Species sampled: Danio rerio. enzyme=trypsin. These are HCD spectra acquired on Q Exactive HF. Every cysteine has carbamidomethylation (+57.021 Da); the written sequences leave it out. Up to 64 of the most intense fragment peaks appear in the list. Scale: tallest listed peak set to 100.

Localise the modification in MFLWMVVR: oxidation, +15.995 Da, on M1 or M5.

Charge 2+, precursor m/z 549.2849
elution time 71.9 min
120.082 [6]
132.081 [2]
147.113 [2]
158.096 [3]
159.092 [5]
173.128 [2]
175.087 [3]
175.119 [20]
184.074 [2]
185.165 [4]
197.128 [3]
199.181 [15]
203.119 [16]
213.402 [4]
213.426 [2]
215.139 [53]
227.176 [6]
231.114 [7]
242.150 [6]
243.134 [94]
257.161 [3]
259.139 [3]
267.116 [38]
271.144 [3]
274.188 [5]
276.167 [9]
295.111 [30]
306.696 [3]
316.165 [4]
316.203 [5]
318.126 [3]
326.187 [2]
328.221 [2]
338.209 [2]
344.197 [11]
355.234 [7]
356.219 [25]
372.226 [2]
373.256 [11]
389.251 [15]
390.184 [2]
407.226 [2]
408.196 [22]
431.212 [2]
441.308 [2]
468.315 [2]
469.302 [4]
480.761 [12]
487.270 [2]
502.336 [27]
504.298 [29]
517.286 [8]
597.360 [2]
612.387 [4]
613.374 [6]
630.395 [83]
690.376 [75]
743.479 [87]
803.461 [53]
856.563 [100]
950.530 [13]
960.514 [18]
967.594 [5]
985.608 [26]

Result: site M1, M[Oxidation]FLWMVVR. Checked against b2 at 295.111, y5 at 690.376 and y6 at 803.461: M1 fits, no fit for M5.

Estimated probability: 99%
Fragment annotation: imm. F (120.082), imm. W (159.092), y1 (175.119), b2-CH4SO (231.114), y2-NH3 (257.161), a2 (267.116), y2 (274.188), b2 (295.111), b3-CH4SO (344.197), y3 (373.256), b3-H2O (390.184), b3 (408.196), internal LWM (431.212), y4-NH3 (487.270), y4 (504.298), p-CH4SO 2+ (517.286), y5 (690.376), y6 (803.461), y7 (950.530)